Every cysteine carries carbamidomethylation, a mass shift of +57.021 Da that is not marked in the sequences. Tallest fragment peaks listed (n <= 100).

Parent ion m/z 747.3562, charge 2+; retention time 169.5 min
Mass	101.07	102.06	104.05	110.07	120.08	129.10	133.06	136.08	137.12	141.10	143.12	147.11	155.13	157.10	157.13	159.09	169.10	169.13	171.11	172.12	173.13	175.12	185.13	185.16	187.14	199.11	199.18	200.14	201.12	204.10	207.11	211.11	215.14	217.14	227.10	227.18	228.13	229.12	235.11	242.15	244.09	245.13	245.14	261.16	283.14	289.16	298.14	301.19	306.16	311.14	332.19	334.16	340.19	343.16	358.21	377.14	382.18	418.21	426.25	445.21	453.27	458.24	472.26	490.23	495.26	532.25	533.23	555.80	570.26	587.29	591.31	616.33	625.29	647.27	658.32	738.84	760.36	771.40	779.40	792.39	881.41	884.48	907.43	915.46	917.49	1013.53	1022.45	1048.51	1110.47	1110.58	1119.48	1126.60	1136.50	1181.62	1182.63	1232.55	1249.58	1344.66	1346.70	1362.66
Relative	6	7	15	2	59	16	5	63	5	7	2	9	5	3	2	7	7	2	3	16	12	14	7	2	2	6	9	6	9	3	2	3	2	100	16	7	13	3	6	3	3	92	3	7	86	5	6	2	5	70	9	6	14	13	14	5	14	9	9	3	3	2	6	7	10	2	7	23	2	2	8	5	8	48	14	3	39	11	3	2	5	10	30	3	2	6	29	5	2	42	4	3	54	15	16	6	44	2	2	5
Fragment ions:
y(1)+ 175.12
y(2)+ 289.16
y(3)+ 418.21
y(4)+ 533.23
y(5)+ 647.27
y(6)+ 760.36
y(7)+ 907.43
y(8)+ 1022.45
y(9)+ 1136.50
y(10)+ 1249.58
y(10)++ 625.29
y(11)+ 1362.66
b(2)+ 245.13
b(3)+ 358.21
b(4)+ 472.26
b(5)+ 587.29
y(7)-H2O++ 445.21
y(9)-NH3+ 1119.48
y(10)-NH3+ 1232.55
y(11)-H2O+ 1344.66
b(5)-NH3+ 570.26
a(2)+ 217.14
precursor-NH3++ 738.84
int. LL-CO 199.18
int. LN-CO 200.14
int. LL 227.18
int. LN 228.13
int. Q(deam)N 244.09
int. LND 343.16
int. NDF 377.14
int. LNDF 490.23
imm M 104.05
imm F 120.08
Possible peptides:
1) MLLNDFLNDQ(deam)NR (confidence 90%)
2) MLLNDFLNDQN(deam)R (confidence 5%)
Modified residues: deamidation on Q10 | Theoretical neutral mass: 1492.6980 Da | Explained intensity: 50% | From protein: Hydroxymethylglutaryl-CoA synthase, cytoplasmic (HMGCS1, Q01581) | Residues: 278-289 | Taxon: Homo sapiens | Measured neutral mass: 1492.698 Da | Residues the ladder does not order: none

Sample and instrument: The sample was taken from Homo sapiens. Recorded for this sample: material: cells; strain: 143B.TK- and its rho0 derivative (mixed); method: SILAC labelling, Q Exactive; silac mix: rho0 cells versus parental 143B.TK- cells. Digestion was done with trypsin. These are HCD spectra.